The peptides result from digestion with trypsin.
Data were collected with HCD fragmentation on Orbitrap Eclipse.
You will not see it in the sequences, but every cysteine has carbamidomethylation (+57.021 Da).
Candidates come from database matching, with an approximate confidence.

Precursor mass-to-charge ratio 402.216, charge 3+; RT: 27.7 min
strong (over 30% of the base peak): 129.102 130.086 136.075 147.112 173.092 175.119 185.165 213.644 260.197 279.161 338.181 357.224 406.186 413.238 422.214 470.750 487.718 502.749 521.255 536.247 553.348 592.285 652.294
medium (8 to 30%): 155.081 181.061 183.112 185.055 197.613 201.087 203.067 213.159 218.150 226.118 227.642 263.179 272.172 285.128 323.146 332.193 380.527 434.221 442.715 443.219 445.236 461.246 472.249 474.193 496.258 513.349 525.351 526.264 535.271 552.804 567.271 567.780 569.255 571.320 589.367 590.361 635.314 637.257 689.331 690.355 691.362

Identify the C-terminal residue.
Lysine, i.e. K.

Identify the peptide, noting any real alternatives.
VRTPVMSSEAK
Match probability: 99%
Alternative assignments: none in contention

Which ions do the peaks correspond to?
129.102 [y1-18], 130.086 [y1-17], 147.112 [y1], 218.150 [y2], 227.642 [b4^2], 357.224 [b3], 434.221 [y4], 521.255 [y5], 525.351 [a5], 553.348 [b5], 652.294 [y6]

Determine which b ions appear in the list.
b3, b4 and b5.

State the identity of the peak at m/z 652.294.
m/z 652.294 = y6; the last 6 residues (MSSEAK), charge 1+.